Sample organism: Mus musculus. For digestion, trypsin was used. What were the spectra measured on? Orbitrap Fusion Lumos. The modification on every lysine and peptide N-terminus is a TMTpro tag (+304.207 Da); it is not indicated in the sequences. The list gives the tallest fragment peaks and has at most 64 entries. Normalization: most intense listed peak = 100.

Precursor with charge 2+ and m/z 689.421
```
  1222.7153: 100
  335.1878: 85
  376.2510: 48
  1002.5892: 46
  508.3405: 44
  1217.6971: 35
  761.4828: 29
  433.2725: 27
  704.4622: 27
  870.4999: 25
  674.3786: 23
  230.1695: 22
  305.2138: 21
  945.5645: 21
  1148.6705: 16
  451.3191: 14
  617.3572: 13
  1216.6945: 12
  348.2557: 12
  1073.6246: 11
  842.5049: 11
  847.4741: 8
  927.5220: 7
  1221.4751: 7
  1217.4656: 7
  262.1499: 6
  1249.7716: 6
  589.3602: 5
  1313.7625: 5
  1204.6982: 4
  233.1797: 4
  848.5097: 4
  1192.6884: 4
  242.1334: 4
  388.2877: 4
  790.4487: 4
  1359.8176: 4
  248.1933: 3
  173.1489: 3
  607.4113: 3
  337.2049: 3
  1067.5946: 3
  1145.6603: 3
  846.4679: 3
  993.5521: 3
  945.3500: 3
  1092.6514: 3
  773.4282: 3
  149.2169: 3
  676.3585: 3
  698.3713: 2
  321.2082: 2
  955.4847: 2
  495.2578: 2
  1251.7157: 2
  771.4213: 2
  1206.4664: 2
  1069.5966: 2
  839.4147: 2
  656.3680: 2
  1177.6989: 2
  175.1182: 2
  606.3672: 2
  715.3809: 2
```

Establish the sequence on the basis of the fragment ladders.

The precursor, m/z 689.421 with charge state 2+, has neutral mass 1376.827 Da.

y ions read from the C-terminal end; the starting point is water plus a proton (19.018):
y1 451.3191: +432.3013 = K(+304.21)
y2 508.3405: +57.0214 = G
y3 607.4113: +99.0708 = V
y4 704.4622: +97.0509 = P
y5 761.4828: +57.0206 = G
y6 848.5097: +87.0269 = S
y7 945.5645: +97.0548 = P
y8 1002.5892: +57.0247 = G
MH+ - last y ion: 375.25 = A with the terminal +304.21

b series, N-terminal residue first, counted from a proton (1.007):
b1 376.2510: +375.2437 = A with the terminal +304.21
b2 433.2725: +57.0215 = G
b4 617.3572: +184.0847 = possibly P + S
b5 674.3786: +57.0214 = G
b7 870.4999: +196.1213 = possibly P + V
b8 927.5220: +57.0221 = G
From the last b ion to the whole peptide (MH+, less water): 432.30 = K(+304.21)

The spectrum is assigned to AGPSGPVGK, calculated mass 1376.827 Da.

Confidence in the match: firm, 99%
Annotation:
305.2138	tag ion
348.2557	a1
376.2510	b1
433.2725	b2
451.3191	y1
495.2578	internal-PSGPVG
508.3405	y2
589.3602	a4
607.4113	y3
617.3572	b4
656.3680	b5-H2O
674.3786	b5
704.4622	y4
761.4828	y5
842.5049	a7
848.5097	y6
870.4999	b7
927.5220	b8
945.5645	y7
1002.5892	y8